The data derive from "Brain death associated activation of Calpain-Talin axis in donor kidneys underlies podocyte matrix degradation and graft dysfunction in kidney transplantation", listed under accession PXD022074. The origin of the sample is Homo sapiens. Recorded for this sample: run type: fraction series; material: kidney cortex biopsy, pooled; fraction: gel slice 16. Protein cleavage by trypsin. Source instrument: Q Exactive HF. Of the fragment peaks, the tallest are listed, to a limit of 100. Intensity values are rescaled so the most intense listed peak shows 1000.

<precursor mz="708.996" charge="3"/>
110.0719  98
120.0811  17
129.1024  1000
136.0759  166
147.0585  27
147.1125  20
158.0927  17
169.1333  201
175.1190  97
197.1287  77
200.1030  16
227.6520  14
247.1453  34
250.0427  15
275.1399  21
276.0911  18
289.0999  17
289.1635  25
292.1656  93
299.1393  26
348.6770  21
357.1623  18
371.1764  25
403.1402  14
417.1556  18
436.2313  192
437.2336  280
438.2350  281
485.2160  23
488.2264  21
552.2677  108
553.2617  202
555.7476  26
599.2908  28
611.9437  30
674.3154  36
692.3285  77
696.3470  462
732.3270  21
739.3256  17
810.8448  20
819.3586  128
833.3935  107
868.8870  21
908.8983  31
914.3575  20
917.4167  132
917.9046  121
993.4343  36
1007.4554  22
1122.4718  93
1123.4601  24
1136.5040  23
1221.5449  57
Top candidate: YKPVC(pam)NQVEC(cam)HPYFNR
Reliability: 90%
Modifications: propionamide on C5 and carbamidomethylation on C10
Molecular formula: C94H137N27O26S2
Calculated mass: 2123.9670 Da
Intensity explained: 40%
Source protein: Aldo-keto reductase family 1 member C3 (AKR1C3, P42330)
Position in protein: 184-199
Protein's organism: Homo sapiens
Marked peaks: 175.1190 -> y_1; 289.1635 -> y_2; 436.2313 -> y_3; 599.2908 -> y_4; 696.3470 -> y_5; 348.6770 -> y_5^2; 993.4343 -> y_7; 1122.4718 -> y_8; 1221.5449 -> y_9; 732.3270 -> y_11^2; 819.3586 -> y_12^2; 868.8870 -> y_13^2; 917.4167 -> y_14^2; 611.9437 -> y_14^3; 292.1656 -> b_2; 158.0927 -> y_1-17; 810.8448 -> y_12-17^2; 908.8983 -> y_14-17^2; 275.1399 -> b_2-17; 371.1764 -> internal PVC(pam); 417.1556 -> internal C(pam)NQ; 485.2160 -> internal PVC(pam)N; 110.0719 -> immonium H; 120.0811 -> immonium F; 136.0759 -> immonium Y